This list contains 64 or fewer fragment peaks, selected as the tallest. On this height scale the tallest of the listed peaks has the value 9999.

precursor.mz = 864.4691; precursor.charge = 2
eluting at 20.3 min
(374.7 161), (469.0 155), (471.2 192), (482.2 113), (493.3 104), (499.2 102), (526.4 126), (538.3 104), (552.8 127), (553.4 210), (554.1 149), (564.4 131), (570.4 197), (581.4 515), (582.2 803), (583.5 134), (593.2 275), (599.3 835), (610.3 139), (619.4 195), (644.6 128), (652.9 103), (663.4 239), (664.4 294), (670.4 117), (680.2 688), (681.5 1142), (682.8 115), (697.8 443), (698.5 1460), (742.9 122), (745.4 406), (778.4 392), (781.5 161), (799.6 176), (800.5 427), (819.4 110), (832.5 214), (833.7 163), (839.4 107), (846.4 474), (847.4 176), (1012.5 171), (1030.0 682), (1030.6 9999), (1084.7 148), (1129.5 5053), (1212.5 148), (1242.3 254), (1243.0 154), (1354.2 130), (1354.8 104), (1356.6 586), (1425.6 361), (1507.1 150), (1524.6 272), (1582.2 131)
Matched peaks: 745.4 -> y9; 832.5 -> y10; 1030.6 -> y12; 1129.5 -> y13; 1356.6 -> y15; 599.3 -> b6; 698.5 -> b7; 1425.6 -> b16; 1524.6 -> b17; 581.4 -> b6-H2O; 582.2 -> b6-NH3; 680.2 -> b7-H2O; 681.5 -> b7-NH3
Proposed peptides:
- TAAQNIVPTSTGAAAAVGK - 99%
Mods: none
Monoisotopic mass: 1726.9214 Da
Bond coverage: 7 of 18
Protein: Glyceraldehyde-3-phosphate dehydrogenase (gap, A0A5D0WNV3)
Residues: 200-218
Species: Acetobacterium wieringae
Neutral mass: 1726.924 Da
Residues the ladder does not order: T1-Q4, N5-I6, P8-T9, T11-A16, G18-K19

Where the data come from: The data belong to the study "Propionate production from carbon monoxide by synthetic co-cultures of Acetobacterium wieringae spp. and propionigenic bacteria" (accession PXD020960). The study's record names Acetobacterium wieringae and Anaerotignum neopropionicum DSM 3847. Experimental condition: strain: Acetobacterium wieringae strain JM + Anaerotignum neopropionicum DSM 3847; material: cell pellet; treatment: carbon monoxide with 20 mM acetate; medium: basal medium with 1 mM formate, 0.1 g/L yeast extract, 20 mM acetate, CO/N2/CO2 (50:30:20) headspace; time: day 4; extract: SDS lysate, in-gel trypsin digest; fraction: gel slice 2. Enzyme used for proteolysis: trypsin. Spectra were recorded on LTQ Orbitrap using CID fragmentation. Fragment masses are of low resolution, good to about 0.5 m/z.